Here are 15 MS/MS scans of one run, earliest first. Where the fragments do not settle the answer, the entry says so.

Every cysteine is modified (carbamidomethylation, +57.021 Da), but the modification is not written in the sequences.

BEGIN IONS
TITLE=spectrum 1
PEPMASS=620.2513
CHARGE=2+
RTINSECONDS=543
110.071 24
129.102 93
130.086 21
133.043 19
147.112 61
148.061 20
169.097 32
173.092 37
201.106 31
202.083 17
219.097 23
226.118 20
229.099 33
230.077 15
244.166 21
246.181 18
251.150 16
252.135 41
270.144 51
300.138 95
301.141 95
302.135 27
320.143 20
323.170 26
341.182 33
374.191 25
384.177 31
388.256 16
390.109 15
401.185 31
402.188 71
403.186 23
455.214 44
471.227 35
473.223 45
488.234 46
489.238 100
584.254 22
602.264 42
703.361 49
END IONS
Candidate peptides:
* NDCM(ox)GEEAAVK | probable
Modifications: oxidation on M4; Matched intensity: 22%; Bond coverage: 6 of 10
Annotated peaks: 147.112: y1; 246.181: y2; 388.256: y4; 703.361: y7; 230.077: b2; 390.109: b3; 129.102: y1-H2O; 130.086: y1-NH3; 202.083: a2; 133.043: imm(C(cam))

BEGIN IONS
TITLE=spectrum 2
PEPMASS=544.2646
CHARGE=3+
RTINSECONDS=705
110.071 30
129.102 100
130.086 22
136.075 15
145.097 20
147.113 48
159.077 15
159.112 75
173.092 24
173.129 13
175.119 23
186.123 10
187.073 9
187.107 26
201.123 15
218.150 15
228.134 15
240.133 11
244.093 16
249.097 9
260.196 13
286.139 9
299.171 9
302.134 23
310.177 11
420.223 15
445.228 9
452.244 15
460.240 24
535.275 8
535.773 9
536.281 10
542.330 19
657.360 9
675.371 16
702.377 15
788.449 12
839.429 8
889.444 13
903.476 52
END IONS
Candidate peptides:
* DANAQIEN(deam)GNKAAGTR | outside chance
* DANAQIENGN(deam)KAAGTR | outside chance
Annotated peaks (first sequence): 175.119: y1; 889.444: y9; 445.228: y9 2+; 187.073: b2; 159.077: a2

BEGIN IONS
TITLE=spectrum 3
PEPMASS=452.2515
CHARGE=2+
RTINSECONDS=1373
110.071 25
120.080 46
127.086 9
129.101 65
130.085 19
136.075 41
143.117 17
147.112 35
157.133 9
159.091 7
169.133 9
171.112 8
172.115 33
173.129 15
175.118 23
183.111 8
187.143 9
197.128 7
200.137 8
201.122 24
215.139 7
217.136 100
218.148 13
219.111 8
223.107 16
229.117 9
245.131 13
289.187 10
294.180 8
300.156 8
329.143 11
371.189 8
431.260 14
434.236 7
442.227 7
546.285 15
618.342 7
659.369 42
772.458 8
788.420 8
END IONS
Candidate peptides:
* MIIDNVAK | favoured
* MILDAAAAK | outside chance
Annotated peaks (first sequence): 147.112: y1; 218.148: y2; 431.260: y4; 546.285: y5; 659.369: y6; 772.458: y7; 245.131: b2; 129.101: y1-H2O; 130.085: y1-NH3; 200.137: y2-H2O; 201.122: y2-NH3; 217.136: a2; 329.143: int DNV; 442.227: int IDNV

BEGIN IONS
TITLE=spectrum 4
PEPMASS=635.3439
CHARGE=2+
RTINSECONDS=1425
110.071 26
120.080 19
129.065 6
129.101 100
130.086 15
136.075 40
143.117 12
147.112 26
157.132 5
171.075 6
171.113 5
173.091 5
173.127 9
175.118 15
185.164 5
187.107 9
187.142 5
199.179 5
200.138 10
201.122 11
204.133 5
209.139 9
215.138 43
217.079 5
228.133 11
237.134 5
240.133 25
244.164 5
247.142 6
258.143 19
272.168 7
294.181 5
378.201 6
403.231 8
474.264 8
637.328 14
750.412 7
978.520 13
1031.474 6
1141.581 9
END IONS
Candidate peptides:
* KYDIIYAGAQK | secure
Modifications: none; Matched intensity: 47%; Bond coverage: 7 of 10
Annotated peaks: 147.112: y1; 403.231: y4; 474.264: y5; 637.328: y6; 750.412: y7; 978.520: y9; 1141.581: y10; 129.101: y1-H2O; 130.086: y1-NH3; 258.143: y2-NH3; 136.075: imm(Y)

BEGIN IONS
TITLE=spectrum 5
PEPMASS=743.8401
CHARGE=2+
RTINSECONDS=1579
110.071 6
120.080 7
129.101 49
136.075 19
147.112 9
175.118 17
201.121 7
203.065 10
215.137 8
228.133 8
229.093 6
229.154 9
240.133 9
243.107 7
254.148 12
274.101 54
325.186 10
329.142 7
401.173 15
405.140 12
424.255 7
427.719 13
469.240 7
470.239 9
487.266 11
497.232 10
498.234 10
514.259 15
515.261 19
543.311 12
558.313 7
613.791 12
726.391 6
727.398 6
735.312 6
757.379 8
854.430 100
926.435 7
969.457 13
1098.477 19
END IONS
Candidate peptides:
* MEKGDSMFTAVDR | favoured
Annotated peaks: 175.118: y1; 926.435: y8; 613.791: y11 2+; 1098.477: b10; 735.312: precursor-NH3 2+; 120.080: imm(F)

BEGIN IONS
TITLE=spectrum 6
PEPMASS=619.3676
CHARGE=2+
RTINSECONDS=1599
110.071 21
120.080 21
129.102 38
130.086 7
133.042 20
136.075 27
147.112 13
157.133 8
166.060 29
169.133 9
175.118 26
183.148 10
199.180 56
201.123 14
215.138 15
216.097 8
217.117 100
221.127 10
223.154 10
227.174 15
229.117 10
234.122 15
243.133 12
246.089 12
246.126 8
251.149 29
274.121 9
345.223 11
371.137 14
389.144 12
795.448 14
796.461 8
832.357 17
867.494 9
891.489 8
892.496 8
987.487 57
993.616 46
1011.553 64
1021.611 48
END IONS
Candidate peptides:
* LIGSAQRVPVPT | uncertain
Annotated peaks: 217.117: y2; 796.461: y7; 867.494: y8; 1011.553: y10; 227.174: b2; 1021.611: b10; 199.180: a2; 993.616: a10; 216.097: int GSA

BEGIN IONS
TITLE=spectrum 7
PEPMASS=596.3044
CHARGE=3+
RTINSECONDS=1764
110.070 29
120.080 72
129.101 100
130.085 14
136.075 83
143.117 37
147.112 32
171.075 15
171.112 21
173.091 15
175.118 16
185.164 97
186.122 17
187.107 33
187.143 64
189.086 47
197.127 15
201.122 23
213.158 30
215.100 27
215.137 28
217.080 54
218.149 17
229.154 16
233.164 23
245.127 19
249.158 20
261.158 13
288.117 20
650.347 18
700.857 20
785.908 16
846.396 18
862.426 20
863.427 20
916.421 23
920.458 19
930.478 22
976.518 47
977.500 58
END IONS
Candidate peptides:
* SEAVGDQFEKIEHVAK | probable
Modifications: none; Matched intensity: 35%; Bond coverage: 5 of 15
Annotated peaks: 147.112: y1; 218.149: y2; 700.857: y12 2+; 785.908: y14 2+; 217.080: b2; 288.117: b3; 129.101: y1-H2O; 130.085: y1-NH3; 201.122: y2-NH3; 189.086: a2; 110.070: imm(H); 120.080: imm(F)

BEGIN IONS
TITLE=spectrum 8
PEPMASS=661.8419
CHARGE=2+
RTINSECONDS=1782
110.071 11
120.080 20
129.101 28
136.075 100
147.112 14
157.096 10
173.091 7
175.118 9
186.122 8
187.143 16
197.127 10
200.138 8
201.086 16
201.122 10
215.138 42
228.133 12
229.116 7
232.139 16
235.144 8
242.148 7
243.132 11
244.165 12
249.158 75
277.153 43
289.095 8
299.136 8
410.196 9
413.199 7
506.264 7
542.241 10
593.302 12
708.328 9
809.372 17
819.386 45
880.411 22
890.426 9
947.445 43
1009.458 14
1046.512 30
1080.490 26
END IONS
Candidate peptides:
* LYVGAPSEVEMK | probable
Modifications: none; Matched intensity: 59%; Bond coverage: 6 of 11
Annotated peaks: 147.112: y1; 506.264: y4; 819.386: y7; 410.196: y7 2+; 890.426: y8; 947.445: y9; 1046.512: y10; 277.153: b2; 129.101: y1-H2O; 249.158: a2; 157.096: int VG; 201.122: int EV-CO; 228.133: int VGA; 229.116: int EV; 413.199: int PSEV; 542.241: int PSEVE; 136.075: imm(Y)

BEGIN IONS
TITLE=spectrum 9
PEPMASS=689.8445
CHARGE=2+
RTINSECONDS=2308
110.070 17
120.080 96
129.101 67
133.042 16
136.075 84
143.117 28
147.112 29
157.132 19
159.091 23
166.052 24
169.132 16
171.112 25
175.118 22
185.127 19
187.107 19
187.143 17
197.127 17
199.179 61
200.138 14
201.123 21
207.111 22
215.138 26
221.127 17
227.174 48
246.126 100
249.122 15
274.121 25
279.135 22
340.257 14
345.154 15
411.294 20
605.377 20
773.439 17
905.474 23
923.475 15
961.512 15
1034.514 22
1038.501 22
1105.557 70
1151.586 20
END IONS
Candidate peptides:
* CIAENADFGILR | favoured
Annotated peaks: 175.118: y1; 605.377: y5; 905.474: y8; 1034.514: y9; 1105.557: y10; 274.121: b2; 345.154: b3; 773.439: y7-H2O; 133.042: a1; 246.126: a2; 120.080: imm(F)

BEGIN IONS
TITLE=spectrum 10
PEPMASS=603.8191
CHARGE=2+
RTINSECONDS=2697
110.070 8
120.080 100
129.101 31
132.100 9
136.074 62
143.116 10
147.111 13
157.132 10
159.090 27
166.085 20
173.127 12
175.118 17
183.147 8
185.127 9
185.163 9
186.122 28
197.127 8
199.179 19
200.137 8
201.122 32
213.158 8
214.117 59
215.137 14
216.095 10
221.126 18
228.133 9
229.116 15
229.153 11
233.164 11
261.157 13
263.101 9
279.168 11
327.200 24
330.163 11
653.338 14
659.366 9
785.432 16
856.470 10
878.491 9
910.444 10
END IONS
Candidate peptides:
* KVTDLLDAANF | favoured
Annotated peaks: 166.085: y1; 279.168: b5 2+; 785.432: b7; 856.470: b8; 263.101: y2-NH3; 327.200: b6-NH3 2+; 330.163: int TDL; 120.080: imm(F)

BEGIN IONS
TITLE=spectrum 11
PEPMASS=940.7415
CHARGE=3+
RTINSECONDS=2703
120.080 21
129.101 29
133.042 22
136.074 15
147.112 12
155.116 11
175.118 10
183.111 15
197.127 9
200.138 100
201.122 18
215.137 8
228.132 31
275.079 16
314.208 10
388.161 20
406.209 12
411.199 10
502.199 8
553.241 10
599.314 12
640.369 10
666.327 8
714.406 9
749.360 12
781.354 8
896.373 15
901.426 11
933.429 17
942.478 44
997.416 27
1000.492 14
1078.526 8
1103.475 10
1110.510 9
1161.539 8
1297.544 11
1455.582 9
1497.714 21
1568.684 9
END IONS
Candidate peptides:
* NICNISCDKFLDDDLTDDIM(ox)CVK | secure
Modifications: oxidation on M20; Matched intensity: 69%; Bond coverage: 14 of 22
Annotated peaks: 147.112: y1; 406.209: y3; 553.241: y4; 666.327: y5; 781.354: y6; 896.373: y7; 997.416: y8; 1110.510: y9; 1455.582: y12; 1568.684: y13; 1103.475: y18 2+; 228.132: b2; 388.161: b3; 502.199: b4; 129.101: y1-H2O; 933.429: y8-CH4SO; 1161.539: y10-CH4SO; 200.138: a2; 183.111: int IS-H2O; 197.127: int LT-H2O; 201.122: int IS; 215.137: int LT; 275.079: int CN; 120.080: imm(F); 133.042: imm(C(cam))

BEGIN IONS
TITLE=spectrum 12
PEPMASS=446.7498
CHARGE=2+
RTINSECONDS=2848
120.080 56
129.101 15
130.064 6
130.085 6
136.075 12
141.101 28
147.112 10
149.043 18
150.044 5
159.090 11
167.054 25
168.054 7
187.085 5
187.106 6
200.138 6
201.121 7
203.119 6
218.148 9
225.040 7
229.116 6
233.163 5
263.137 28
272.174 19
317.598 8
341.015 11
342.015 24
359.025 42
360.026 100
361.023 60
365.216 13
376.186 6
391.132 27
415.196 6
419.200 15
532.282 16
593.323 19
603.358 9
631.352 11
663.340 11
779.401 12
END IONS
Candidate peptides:
* LWDIFAK | probable
Modifications: none; Matched intensity: 28%; Bond coverage: 6 of 6
Annotated peaks: 147.112: y1; 218.148: y2; 365.216: y3; 593.323: y5; 779.401: y6; 415.196: b3; 129.101: y1-H2O; 130.085: y1-NH3; 200.138: y2-H2O; 201.121: y2-NH3; 272.174: a2; 376.186: int DIF; 120.080: imm(F); 159.090: imm(W)

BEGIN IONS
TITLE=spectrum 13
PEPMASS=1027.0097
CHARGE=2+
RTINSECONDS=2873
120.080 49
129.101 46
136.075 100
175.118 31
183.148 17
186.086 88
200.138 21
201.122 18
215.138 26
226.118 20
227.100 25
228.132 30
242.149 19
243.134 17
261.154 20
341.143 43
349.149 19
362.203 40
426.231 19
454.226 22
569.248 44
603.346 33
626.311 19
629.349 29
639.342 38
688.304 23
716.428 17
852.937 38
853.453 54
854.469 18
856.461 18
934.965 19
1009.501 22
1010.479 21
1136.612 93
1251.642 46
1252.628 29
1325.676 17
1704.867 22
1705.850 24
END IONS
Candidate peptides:
* ANYPENIDPWHILQTGGK | probable
Modifications: none; Matched intensity: 48%; Bond coverage: 8 of 17
Annotated peaks: 261.154: y3; 362.203: y4; 603.346: y6; 716.428: y7; 1136.612: y10; 1251.642: y11; 1704.867: y15; 852.937: y15 2+; 186.086: b2; 349.149: b3; 129.101: y1-H2O; 341.143: int PEN; 454.226: int PENI; 136.075: imm(Y)

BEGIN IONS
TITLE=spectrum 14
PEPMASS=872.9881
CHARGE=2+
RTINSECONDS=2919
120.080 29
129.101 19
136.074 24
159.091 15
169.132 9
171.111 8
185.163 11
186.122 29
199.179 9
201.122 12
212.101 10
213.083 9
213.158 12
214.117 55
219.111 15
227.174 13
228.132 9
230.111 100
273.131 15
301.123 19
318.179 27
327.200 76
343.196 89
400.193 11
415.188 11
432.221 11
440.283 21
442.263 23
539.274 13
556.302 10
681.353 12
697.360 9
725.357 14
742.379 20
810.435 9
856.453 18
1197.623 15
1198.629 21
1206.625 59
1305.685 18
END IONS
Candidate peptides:
* NVLIVPSLEVGNISYK | favoured
Annotated peaks: 681.353: y6; 1206.625: y11; 1305.685: y12; 214.117: b2; 327.200: b3; 440.283: b4; 129.101: y1-H2O; 186.122: a2; 136.074: imm(Y)

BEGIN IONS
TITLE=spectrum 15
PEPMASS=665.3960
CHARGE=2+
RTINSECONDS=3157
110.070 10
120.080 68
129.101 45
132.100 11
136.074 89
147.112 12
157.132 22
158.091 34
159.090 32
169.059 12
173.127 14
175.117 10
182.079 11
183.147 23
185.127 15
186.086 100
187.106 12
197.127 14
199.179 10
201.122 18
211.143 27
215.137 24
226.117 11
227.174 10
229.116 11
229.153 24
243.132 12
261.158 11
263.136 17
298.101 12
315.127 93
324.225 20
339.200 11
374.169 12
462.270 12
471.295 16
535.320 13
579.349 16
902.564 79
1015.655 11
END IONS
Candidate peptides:
* NAEIPIIFLTAK | favoured
Annotated peaks: 147.112: y1; 579.349: y5; 902.564: y8; 1015.655: y9; 186.086: b2; 315.127: b3; 129.101: y1-H2O; 201.122: y2-NH3; 169.059: b2-NH3; 298.101: b3-NH3; 158.091: a2; 183.147: int IP-CO; 197.127: int LT-H2O; 199.179: int II-CO; 211.143: int IP; 215.137: int LT; 227.174: int II; 243.132: int EI; 261.158: int IF; 324.225: int IPI; 471.295: int PIIF; 120.080: imm(F)

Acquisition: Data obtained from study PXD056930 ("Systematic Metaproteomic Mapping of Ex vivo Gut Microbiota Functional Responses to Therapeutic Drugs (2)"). Sample details: organism: human gut metagenome; material: feces (ex vivo cultured gut microbiota). Proteolysis was carried out with trypsin. Precursors were fragmented using HCD; instrument: Orbitrap Exploris 480.